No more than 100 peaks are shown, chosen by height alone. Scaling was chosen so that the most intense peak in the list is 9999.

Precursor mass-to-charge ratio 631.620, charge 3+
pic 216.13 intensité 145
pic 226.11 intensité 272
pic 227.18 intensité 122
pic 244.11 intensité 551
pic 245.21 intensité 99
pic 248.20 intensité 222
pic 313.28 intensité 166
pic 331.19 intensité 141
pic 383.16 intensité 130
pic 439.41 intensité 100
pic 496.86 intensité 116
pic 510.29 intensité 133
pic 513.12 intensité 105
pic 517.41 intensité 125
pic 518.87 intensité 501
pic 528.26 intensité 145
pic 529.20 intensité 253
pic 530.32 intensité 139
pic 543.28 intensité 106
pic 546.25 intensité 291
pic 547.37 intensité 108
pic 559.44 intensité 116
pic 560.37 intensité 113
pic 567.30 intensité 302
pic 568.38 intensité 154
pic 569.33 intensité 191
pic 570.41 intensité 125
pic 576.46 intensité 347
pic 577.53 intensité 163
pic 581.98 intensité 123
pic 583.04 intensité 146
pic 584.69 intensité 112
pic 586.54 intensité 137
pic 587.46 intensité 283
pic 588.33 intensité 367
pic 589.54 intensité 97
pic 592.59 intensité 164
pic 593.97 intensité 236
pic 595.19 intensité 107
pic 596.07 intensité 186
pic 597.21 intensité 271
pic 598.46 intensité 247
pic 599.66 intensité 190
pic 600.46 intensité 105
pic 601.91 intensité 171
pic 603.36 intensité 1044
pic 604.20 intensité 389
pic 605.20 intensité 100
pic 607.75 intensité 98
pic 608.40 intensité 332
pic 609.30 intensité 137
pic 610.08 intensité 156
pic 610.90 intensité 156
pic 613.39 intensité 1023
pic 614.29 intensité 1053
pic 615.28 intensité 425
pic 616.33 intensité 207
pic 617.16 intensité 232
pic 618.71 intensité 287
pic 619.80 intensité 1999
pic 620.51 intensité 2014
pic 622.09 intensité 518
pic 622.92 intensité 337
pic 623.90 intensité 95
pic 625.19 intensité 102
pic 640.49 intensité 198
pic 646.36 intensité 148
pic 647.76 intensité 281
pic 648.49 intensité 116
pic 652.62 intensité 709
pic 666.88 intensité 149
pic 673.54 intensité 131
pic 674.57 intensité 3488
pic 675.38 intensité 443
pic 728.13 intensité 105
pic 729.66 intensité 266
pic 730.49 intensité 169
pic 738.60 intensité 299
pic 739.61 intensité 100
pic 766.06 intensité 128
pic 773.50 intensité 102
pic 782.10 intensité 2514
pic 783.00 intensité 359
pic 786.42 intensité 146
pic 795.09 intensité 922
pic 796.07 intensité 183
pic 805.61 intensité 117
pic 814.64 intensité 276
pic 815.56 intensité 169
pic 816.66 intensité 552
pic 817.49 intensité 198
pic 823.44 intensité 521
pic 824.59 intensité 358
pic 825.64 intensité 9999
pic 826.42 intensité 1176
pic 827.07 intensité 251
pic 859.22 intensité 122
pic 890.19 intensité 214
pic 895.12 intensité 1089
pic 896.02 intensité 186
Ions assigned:
- 825.64: y_15++
- 674.57: y_12++
- 782.10: y_14++
- 244.11: b_2
- 823.44: b_15++
- 518.87: y_9++
- 576.46: y_10++
- 608.40: b_11++
- 738.60: y_13++
- 529.20: b_5-NH3
- 248.20: y_2
Potential peptides:
* NESSQPVDEKTNNSDTK, 99%
Modifications: none
Formula: C74H121N23O35
Theoretical neutral mass: 1891.8395 Da
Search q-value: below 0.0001
Measured neutral mass: 1891.838 Da

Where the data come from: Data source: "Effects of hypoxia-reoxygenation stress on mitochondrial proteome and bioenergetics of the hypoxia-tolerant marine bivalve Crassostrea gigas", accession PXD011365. The sample was obtained from Magallana gigas. The sample: material: gill mitochondria; extract: phosphoprotein-enriched mitochondrial proteins. The digest was prepared with trypsin. Fragments were measured at unit resolution, so match them within 0.5 m/z.